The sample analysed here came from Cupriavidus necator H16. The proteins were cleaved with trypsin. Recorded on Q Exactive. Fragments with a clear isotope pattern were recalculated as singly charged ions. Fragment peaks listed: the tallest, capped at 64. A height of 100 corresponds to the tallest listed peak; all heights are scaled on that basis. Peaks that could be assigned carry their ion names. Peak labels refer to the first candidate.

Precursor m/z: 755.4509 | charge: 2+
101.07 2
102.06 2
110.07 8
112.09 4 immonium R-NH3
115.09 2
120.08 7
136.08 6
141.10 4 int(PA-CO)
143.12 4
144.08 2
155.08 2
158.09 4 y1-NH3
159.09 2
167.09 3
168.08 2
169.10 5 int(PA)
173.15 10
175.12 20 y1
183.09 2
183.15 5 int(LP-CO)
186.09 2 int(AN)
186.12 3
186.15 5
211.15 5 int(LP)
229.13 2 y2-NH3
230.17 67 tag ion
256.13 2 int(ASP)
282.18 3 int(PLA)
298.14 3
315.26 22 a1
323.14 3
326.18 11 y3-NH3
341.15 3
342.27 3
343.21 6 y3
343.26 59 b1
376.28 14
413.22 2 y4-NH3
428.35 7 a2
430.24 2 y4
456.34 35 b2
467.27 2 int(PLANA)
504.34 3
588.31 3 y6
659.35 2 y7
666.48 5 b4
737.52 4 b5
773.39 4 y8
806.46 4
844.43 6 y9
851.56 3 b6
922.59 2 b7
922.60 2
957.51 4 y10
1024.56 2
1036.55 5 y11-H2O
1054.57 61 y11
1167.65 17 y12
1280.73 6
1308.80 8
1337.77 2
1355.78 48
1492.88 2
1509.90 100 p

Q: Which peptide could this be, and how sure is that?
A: [TMT6plex]-LLPLANASASPAR, probability 0.99

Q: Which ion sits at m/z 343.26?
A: For m/z 343.26, the assignment is b1: the first residue (L), charge 1+.